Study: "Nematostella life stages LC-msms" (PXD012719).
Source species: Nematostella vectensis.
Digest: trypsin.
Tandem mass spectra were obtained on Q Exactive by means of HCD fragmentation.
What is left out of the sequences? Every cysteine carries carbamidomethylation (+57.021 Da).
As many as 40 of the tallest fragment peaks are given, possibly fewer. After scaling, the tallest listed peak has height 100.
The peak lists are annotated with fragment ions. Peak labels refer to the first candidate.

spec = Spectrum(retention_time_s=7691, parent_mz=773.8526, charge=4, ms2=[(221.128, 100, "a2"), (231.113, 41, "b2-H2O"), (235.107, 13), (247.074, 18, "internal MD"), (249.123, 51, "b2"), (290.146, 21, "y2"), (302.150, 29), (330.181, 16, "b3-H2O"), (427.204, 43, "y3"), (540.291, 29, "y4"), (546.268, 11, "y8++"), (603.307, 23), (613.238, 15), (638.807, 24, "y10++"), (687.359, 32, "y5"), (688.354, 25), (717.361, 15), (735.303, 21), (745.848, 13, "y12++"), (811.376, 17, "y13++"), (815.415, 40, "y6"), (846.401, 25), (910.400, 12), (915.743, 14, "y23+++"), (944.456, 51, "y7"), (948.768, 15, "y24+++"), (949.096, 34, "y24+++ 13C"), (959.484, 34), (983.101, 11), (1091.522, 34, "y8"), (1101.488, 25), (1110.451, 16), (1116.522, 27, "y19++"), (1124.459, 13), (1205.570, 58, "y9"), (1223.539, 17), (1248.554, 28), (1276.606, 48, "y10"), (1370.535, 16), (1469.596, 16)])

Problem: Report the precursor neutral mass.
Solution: (m/z − 1.00728) × 4 = 3091.381 Da.

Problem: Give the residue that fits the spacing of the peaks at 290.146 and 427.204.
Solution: The observed gap, 137.058, agrees with the residue mass of histidine (H), 137.059.

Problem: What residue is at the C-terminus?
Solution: Arginine, i.e. R.

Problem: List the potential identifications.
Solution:
1. FTVDCTHPVEDGIMDVANFEQFLHDR	99%

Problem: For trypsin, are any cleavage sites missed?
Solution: It has none.

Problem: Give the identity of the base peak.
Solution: That's a2 at m/z 221.128, in other words the first 2 residues (FT), charge 1+, minus CO.

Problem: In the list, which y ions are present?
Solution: y2, y3, y4, y5, y6, y7, y8, y9, y10, y12, y13, y19, y23 and y24.

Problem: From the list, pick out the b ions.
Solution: b2.